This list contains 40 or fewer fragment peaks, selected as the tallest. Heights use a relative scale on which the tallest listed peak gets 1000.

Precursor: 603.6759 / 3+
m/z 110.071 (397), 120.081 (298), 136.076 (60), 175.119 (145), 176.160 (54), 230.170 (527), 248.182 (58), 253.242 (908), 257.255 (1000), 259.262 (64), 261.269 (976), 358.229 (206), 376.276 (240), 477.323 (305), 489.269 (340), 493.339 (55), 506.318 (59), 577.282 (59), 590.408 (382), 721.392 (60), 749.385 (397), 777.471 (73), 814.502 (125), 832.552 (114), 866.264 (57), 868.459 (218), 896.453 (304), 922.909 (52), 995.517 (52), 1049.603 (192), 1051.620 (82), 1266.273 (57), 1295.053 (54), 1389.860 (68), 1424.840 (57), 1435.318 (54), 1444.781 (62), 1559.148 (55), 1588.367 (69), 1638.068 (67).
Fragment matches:
376.276  y1
477.323  y2
590.408  y3
814.502  y5
358.229  b1
489.269  b2
749.385  b4
896.453  b5
995.517  b6
721.392  a4
868.459  a5
110.071  H immonium
120.081  F immonium
136.076  Y immonium
230.170  intact tag
Sequence: [TMT6plex]-QMPYFVSHLTK[TMT6plex]
P(correct): 99%
Chemical formula: C79[13C]8H135N17[15N]2O20S; Calculated mass: 1808.0061 Da; Mass error: -0.1 ppm; Explained intensity: 47%; Cleavages seen: 8 of 10; Residues the ladder does not order: P3-Y4, S7-H8

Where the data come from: The sample was obtained from Mytilus galloprovincialis. Recorded for this sample: run type: fraction series; material: gills; mixed conditions: control, solvent control (acetone) and TDCPP 10 µg/L at 7 and 28 days; extract: high pH reversed-phase peptide fraction; fraction: fraction 8. Cleaved with trypsin. Acquisition instrument: LTQ Orbitrap Elite.